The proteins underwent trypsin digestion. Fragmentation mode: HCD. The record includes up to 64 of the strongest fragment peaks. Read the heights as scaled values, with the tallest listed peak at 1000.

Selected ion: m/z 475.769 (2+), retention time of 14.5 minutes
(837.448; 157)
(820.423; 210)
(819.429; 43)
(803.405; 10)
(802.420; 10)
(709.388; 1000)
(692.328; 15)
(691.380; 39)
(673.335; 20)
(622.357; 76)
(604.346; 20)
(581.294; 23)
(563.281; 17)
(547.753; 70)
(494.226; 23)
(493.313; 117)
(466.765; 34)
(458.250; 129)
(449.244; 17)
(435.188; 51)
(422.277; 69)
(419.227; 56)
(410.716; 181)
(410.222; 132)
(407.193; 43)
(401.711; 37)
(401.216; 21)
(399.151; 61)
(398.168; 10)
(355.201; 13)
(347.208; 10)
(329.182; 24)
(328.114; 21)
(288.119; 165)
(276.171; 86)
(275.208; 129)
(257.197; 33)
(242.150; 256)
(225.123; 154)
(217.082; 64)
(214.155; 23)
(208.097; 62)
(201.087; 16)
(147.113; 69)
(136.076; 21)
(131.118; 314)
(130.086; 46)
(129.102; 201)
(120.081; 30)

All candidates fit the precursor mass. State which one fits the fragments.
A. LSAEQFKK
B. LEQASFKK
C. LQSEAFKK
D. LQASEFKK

Option: C; peptide: LQSEAFKK. Ion matches (b and y): 5 for A, 5 for B, 11 for C and 8 for D.

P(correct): 99%
Peak labels: 120.081 -> Imm-F | 129.102 -> y1-H2O | 130.086 -> y1-NH3 | 147.113 -> y1 | 201.087 -> int(EA) | 214.155 -> a2 | 217.082 -> int(SE) | 225.123 -> b2-NH3 | 242.150 -> b2 | 257.197 -> y2-H2O | 275.208 -> y2 | 276.171 -> int(FK) | 288.119 -> int(SEA) | 329.182 -> b3 | 347.208 -> int(AFK) | 355.201 -> y6^2+ | 410.222 -> y7-H2O^2+ | 410.716 -> y7-NH3^2+ | 419.227 -> y7^2+ | 422.277 -> y3 | 435.188 -> int(SEAF) | 466.765 -> prec-H2O^2+ | 493.313 -> y4 | 604.346 -> y5-H2O | 622.357 -> y5 | 691.380 -> y6-H2O | 709.388 -> y6 | 819.429 -> y7-H2O | 820.423 -> y7-NH3 | 837.448 -> y7